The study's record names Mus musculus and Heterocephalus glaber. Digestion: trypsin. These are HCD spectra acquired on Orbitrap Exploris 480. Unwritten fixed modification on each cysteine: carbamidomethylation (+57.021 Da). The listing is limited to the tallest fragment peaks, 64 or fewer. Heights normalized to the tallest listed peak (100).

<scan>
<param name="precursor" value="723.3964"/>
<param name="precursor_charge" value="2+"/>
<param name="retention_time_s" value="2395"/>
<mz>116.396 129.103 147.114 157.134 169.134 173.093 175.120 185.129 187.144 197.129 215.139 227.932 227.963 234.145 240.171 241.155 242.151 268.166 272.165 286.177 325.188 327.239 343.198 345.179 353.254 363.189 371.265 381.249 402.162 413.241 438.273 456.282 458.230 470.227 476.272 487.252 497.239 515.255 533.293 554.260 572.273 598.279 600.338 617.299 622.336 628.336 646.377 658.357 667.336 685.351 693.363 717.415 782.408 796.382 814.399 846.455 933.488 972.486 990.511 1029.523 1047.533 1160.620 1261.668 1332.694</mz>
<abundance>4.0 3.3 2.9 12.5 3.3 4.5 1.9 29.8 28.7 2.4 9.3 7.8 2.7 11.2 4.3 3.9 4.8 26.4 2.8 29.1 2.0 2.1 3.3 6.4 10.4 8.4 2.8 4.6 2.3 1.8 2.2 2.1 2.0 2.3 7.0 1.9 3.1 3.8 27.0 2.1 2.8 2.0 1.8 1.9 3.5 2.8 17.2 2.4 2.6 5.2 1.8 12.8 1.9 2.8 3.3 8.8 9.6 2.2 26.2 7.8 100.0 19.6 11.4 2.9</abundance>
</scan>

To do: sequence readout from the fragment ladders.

The 2+ precursor at m/z 723.3964 corresponds to a neutral mass of 1444.778 Da.

The y ions, taken from the C-terminus, build up from water plus a proton (19.018):
y1 147.114: +128.096 = K
y2 234.145: +87.031 = S
y3 363.189: +129.044 = E
y4 476.272: +113.083 = L/I
y5 533.293: +57.021 = G
y6 646.377: +113.084 = L/I
y7 717.415: +71.038 = A
y8 846.455: +129.040 = E
y9 933.488: +87.033 = S
y10 990.511: +57.023 = G
y11 1047.533: +57.022 = G
y12 1160.620: +113.087 = L/I
y13 1261.668: +101.048 = T
y14 1332.694: +71.026 = A
Beyond the last y ion, up to the whole peptide (MH+): 113.09 = L/I

b series, read from the N-terminus, starting from a proton (1.007):
b2 185.129: +184.122 = possibly A + L/I (order not shown)
b3 286.177: +101.048 = T
b5 456.282: +170.105 = possibly A + V, or G + L/I (order not shown)
b7 600.338: +144.056 = possibly G + S (order not shown)

So the match is LATLGGSEALGLESK, and its mass works out to 1444.777 Da. The masses do not tell L from I, so that choice is not read from the ladders.

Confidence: secure, 99%
Fragment annotation: 129.10 y1-H2O, 147.11 y1, 157.13 a2, 173.09 int AT, 185.13 b2, 187.14 int TL-CO, 197.13 int TL-H2O, 215.14 int TL, 234.15 y2, 242.15 int ALG, 268.17 b3-H2O, 286.18 b3, 343.20 int ATLG, 345.18 y3-H2O, 363.19 y3, 381.25 b4-H2O, 413.24 int LGLE, 438.27 b5-H2O, 456.28 b5, 476.27 y4, 533.29 y5, 600.34 b7, 622.34 y13-H2O²⁺, 646.38 y6, 717.42 y7, 782.41 b9-H2O, 846.46 y8, 933.49 y9, 990.51 y10, 1029.52 y11-H2O, 1047.53 y11, 1160.62 y12, 1261.67 y13, 1332.69 y14